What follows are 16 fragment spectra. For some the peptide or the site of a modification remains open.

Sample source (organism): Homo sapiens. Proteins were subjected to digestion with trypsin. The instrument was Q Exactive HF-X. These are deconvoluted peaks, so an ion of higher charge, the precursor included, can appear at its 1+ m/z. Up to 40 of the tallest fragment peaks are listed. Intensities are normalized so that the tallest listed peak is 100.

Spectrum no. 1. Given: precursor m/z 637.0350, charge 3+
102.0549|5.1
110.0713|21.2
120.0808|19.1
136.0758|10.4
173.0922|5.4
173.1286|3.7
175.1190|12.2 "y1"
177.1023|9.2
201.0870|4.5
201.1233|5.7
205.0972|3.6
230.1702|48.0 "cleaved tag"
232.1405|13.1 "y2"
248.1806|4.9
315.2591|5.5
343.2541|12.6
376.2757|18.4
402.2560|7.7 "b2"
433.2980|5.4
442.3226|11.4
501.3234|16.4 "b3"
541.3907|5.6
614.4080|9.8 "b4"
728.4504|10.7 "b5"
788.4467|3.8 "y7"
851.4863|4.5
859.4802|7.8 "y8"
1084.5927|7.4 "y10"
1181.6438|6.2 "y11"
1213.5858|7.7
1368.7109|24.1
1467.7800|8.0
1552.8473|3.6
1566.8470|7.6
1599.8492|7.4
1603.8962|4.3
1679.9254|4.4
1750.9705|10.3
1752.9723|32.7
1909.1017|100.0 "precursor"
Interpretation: [TMT6plex]-TAVINPPQAC[Carbamidomethyl]ILAVGR [0.99]

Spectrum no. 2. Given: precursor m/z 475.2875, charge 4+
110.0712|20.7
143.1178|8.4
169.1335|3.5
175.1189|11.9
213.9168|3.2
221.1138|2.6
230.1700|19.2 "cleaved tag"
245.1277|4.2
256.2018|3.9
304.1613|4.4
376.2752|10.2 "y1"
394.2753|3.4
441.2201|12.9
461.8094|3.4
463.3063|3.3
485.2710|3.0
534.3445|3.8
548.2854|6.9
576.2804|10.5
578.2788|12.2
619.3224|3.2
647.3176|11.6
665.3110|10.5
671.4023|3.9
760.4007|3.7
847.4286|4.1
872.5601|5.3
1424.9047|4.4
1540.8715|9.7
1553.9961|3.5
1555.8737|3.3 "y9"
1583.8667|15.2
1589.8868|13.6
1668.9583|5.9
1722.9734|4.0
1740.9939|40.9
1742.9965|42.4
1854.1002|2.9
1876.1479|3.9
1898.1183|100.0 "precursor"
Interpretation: [TMT6plex]-LQSQTENLK[TMT6plex]K[TMT6plex] plus a sodium ion in place of a proton (+21.982 Da), site not determined [0.25]

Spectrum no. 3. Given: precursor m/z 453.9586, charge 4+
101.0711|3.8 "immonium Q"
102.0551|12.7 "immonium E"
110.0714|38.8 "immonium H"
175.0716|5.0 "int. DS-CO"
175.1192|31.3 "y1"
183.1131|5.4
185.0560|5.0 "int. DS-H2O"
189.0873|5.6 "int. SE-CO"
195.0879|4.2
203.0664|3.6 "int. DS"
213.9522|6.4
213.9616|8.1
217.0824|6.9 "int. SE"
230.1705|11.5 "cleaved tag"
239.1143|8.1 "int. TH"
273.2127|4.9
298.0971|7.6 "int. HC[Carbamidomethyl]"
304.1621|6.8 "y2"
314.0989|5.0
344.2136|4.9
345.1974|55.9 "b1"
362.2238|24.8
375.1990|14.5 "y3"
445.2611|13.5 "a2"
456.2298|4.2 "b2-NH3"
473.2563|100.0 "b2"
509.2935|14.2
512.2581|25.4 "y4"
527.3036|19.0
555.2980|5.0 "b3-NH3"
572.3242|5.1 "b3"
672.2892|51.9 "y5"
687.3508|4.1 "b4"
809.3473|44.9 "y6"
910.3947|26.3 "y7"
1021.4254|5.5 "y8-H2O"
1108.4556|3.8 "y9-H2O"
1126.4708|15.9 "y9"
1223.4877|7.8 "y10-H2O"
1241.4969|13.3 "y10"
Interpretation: [TMT6plex]-N[Deamidated]QVDSETHC[Carbamidomethyl]HAER [0.85] or [TMT6plex]-NQ[Deamidated]VDSETHC[Carbamidomethyl]HAER [0.15]
The fragments leave the site open.

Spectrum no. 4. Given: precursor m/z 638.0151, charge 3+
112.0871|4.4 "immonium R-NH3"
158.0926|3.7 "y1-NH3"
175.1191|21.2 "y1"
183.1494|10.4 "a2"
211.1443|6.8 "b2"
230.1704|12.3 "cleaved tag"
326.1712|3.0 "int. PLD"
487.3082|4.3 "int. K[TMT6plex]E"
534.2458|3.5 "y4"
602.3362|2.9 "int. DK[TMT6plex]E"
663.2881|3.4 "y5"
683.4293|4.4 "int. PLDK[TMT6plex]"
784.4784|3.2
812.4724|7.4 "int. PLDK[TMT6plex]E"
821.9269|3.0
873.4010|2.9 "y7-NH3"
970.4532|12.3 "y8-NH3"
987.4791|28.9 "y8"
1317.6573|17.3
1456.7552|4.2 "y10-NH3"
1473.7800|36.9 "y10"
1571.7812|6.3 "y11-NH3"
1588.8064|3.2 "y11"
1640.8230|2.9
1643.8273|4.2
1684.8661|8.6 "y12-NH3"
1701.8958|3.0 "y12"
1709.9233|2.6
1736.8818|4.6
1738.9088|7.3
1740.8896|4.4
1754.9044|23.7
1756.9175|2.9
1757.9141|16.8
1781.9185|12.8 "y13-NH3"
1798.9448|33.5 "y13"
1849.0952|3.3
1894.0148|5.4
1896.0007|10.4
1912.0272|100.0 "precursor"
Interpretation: LPLDK[TMT6plex]EPAREC[Carbamidomethyl]AQR [0.99]

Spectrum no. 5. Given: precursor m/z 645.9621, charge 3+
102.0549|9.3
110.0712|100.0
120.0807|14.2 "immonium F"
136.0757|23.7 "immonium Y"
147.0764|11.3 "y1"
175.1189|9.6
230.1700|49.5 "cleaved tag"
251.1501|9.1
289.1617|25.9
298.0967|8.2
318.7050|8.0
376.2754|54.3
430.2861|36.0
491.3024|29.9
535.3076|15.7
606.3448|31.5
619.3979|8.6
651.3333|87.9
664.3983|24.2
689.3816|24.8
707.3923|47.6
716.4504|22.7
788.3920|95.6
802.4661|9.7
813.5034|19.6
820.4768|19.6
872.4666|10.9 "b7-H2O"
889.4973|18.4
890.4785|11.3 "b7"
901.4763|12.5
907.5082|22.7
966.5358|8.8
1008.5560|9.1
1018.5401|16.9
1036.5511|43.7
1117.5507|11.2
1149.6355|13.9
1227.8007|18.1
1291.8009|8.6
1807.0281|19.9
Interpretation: [TMT6plex]-LQSSSASYGGGFGGGSC[Carbamidomethyl]Q [0.60]

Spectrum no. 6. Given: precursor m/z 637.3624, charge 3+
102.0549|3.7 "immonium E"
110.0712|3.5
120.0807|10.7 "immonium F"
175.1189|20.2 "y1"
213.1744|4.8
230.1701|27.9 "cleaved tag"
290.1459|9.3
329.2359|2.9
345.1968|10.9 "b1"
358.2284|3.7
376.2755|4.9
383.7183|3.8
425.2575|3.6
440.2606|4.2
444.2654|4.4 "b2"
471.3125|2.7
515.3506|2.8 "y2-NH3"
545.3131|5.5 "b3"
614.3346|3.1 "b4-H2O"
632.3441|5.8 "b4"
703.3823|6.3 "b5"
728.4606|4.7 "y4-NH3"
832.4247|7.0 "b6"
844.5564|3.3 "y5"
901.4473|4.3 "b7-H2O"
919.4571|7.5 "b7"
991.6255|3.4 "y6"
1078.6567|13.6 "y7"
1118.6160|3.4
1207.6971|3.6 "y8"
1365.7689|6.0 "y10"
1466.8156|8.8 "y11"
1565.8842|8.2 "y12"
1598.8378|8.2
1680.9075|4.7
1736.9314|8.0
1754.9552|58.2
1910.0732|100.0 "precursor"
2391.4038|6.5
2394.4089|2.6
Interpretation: [TMT6plex]-DVTSAESFVNVK[TMT6plex]R [0.99]

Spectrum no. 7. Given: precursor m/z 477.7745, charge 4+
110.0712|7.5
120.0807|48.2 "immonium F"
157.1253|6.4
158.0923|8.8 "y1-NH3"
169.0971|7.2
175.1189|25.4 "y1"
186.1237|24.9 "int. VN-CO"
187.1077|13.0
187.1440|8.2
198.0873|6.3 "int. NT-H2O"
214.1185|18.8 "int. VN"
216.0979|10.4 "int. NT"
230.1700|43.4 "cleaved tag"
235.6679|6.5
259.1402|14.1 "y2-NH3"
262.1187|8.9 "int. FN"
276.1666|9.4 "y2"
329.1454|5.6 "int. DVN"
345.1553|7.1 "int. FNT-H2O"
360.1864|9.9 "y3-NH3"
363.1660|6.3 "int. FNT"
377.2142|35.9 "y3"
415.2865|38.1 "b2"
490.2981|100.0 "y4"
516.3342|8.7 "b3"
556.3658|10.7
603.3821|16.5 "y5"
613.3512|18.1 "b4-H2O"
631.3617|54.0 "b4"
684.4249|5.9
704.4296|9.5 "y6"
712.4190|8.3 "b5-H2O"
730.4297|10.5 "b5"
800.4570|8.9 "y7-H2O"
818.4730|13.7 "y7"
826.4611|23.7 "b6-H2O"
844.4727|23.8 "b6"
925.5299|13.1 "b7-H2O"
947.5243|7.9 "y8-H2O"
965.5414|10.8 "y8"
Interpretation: K[TMT6plex]GTDVNVFNTILTTR [0.90] or [TMT6plex]-KGTDVNVFNTILTTR [0.10]
The fragments leave the site open.

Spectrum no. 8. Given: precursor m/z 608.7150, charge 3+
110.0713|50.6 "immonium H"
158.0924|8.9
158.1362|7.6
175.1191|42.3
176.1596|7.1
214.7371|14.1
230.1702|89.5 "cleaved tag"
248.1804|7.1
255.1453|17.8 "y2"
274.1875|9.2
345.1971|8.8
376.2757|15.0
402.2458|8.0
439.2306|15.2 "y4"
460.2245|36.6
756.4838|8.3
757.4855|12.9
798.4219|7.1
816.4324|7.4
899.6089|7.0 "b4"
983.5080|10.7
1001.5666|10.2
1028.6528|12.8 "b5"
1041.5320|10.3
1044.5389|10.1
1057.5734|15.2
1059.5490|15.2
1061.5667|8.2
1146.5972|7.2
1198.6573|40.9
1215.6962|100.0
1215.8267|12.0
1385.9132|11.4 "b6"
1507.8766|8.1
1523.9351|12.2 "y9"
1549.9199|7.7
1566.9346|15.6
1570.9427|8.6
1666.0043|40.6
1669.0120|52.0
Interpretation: [TMT6plex]-AK[TMT6plex]LQEK[TMT6plex]PSHV [0.80]

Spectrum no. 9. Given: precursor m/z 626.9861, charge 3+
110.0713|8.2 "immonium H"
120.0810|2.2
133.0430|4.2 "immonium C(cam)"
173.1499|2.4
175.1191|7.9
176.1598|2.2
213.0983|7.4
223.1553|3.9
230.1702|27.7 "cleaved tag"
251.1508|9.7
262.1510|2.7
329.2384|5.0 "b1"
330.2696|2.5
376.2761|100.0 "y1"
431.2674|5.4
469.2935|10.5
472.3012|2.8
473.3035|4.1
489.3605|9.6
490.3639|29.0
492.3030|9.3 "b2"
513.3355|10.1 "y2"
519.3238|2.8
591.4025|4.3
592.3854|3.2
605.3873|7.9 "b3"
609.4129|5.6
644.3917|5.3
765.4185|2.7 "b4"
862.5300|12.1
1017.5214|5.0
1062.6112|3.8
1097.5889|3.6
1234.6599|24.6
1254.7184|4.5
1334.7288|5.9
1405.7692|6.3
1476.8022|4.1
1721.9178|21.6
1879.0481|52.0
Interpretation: [TMT6plex]-VYLC[Carbamidomethyl]N[Deamidated]QDENHK[TMT6plex] [0.55] or [TMT6plex]-VYLC[Carbamidomethyl]NQDEN[Deamidated]HK[TMT6plex] [0.25] or [TMT6plex]-VYLC[Carbamidomethyl]NQ[Deamidated]DENHK[TMT6plex] [0.15]
The fragments leave the site open.

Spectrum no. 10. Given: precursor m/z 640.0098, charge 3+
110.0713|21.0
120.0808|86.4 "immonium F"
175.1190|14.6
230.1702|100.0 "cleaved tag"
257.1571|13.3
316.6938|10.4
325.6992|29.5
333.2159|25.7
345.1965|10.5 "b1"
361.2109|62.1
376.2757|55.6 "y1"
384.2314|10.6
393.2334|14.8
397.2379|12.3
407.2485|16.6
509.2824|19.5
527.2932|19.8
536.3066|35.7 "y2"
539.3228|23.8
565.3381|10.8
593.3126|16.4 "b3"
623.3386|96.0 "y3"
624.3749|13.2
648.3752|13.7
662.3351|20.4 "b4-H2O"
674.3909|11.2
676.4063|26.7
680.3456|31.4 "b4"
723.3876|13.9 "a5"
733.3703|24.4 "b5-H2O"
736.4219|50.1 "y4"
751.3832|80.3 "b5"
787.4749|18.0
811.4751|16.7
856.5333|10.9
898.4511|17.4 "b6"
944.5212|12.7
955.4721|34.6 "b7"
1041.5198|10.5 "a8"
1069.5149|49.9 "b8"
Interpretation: [TMT6plex]-DTFSAFGNILSC[Carbamidomethyl]K[TMT6plex] [0.99]

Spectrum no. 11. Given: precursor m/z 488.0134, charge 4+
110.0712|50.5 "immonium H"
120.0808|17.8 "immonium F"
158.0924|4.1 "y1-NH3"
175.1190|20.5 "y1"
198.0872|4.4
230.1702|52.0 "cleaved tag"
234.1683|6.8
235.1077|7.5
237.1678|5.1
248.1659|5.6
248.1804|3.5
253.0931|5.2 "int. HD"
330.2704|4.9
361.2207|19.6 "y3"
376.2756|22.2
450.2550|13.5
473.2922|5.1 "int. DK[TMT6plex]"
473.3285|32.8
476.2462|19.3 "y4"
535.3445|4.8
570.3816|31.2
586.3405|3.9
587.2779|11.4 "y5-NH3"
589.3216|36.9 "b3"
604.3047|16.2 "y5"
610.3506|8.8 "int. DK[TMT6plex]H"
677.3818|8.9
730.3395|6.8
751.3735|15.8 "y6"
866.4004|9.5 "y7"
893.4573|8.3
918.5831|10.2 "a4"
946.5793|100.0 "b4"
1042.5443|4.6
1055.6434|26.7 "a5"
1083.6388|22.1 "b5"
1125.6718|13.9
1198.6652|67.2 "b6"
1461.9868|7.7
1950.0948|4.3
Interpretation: [TMT6plex]-MLDK[TMT6plex]HDFQDSVR [0.99]

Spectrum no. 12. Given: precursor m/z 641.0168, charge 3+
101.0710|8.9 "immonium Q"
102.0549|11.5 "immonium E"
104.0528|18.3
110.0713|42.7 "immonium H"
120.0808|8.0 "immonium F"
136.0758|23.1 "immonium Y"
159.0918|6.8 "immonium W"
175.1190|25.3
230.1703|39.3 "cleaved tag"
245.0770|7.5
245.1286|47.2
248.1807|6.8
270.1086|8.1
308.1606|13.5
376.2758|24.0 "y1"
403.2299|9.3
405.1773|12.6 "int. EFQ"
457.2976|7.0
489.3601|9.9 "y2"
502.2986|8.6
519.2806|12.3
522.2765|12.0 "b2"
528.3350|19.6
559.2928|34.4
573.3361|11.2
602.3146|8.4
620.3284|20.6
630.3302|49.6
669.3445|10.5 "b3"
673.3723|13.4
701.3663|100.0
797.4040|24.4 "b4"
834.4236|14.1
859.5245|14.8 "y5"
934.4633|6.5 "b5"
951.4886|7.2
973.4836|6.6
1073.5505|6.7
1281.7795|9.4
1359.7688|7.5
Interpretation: [TMT6plex]-YEFQHQPSWLK[TMT6plex] [0.99]

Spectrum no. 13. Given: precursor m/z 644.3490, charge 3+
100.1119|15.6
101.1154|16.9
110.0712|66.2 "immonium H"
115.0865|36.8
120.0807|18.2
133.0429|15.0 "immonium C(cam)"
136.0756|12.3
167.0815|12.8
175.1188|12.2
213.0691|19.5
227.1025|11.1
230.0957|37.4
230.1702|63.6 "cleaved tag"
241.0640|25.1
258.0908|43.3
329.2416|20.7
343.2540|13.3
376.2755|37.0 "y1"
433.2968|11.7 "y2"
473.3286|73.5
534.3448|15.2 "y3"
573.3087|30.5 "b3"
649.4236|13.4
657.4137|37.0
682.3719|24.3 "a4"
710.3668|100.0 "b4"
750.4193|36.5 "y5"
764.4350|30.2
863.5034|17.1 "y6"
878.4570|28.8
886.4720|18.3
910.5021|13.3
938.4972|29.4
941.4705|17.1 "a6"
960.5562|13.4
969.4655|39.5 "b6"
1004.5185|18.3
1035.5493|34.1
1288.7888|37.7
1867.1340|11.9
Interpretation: [TMT6plex]-DLN[Deamidated]HVC[Carbamidomethyl]VISETGK[TMT6plex] [0.95]

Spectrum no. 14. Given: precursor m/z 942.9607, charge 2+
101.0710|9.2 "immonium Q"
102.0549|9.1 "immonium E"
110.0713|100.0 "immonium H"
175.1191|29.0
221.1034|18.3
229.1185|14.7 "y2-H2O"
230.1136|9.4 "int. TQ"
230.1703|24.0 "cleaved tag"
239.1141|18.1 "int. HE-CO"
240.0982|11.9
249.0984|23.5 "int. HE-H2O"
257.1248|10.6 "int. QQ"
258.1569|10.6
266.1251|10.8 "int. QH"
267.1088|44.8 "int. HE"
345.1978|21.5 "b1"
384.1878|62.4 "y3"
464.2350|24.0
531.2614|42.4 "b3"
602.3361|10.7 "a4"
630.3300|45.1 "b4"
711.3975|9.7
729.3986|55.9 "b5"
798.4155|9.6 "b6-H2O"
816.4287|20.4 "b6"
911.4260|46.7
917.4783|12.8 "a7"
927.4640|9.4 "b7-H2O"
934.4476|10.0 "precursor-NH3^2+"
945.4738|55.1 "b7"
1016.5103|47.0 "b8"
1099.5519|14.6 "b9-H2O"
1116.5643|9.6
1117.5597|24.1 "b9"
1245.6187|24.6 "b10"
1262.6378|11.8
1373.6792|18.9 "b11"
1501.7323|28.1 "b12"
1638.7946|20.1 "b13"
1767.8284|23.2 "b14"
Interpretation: [TMT6plex]-DGEVVSEATQQQHEV [0.99]

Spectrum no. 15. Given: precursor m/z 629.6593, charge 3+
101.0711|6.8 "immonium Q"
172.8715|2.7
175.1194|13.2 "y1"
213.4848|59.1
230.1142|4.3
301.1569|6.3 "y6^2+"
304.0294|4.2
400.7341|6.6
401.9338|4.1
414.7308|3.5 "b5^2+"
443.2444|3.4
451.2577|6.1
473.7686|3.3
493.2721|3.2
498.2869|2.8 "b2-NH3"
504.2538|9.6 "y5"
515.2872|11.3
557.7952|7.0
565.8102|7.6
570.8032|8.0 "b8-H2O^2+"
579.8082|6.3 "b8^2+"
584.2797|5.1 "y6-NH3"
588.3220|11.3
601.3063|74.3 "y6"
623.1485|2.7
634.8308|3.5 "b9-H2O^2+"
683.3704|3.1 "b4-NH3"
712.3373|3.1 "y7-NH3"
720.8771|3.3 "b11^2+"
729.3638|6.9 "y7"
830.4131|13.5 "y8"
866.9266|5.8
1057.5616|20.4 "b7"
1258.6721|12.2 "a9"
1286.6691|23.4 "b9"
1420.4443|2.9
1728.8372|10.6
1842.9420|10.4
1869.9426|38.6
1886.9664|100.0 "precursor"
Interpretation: [TMT6plex]-REQGQTQTQPGSGQR [0.99]

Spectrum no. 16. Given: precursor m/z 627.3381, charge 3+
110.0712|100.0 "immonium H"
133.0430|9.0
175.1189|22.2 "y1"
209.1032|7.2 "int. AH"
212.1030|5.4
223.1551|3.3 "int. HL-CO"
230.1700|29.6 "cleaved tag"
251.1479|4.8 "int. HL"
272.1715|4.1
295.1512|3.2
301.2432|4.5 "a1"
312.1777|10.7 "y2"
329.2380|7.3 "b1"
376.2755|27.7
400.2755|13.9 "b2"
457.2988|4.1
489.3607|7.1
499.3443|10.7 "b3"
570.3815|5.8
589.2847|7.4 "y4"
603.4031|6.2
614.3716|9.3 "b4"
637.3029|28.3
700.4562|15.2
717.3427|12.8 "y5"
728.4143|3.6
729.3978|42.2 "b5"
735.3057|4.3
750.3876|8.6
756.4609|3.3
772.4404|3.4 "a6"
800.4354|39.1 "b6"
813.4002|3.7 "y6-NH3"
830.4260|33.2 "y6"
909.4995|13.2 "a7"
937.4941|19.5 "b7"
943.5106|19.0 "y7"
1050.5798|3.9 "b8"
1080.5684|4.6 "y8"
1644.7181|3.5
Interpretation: [TMT6plex]-VAVN[Deamidated]DAHLLQYNHR [0.99]